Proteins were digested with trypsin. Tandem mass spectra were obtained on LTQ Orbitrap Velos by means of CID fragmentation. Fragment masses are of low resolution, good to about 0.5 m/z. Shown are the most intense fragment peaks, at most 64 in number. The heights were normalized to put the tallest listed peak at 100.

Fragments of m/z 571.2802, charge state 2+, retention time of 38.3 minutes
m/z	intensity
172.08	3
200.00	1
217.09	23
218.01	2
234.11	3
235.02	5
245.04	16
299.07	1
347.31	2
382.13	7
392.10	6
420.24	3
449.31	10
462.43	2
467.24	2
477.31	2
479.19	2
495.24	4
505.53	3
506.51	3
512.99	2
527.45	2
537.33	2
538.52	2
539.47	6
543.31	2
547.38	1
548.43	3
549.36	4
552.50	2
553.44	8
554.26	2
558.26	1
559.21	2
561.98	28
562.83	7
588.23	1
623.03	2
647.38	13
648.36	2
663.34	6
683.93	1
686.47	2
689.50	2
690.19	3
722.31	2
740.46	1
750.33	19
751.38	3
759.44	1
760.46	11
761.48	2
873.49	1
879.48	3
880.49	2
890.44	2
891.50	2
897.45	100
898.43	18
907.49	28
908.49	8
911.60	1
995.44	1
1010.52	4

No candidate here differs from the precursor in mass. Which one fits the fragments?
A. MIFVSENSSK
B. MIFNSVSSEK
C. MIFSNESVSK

C fits best. The b and y ions that match come to 10 for A, 10 for B and 15 for C.

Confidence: high
Fragment assignments: y8 at 897.45, prec-H2O^2 at 561.98, a2 or y2-NH3 at 217.09, y7 at 750.33, y8 13C at 898.43, b2 at 245.04, y8^2 at 449.31, y6 at 663.34, b3 at 392.10, y9 at 1010.52, y5 at 549.36, y4 at 420.24, y7 13C at 751.38, y8-H2O at 879.48, y2 at 234.11, b8-H2O at 890.44, b4 at 479.19, b6 at 722.31, b9 at 995.44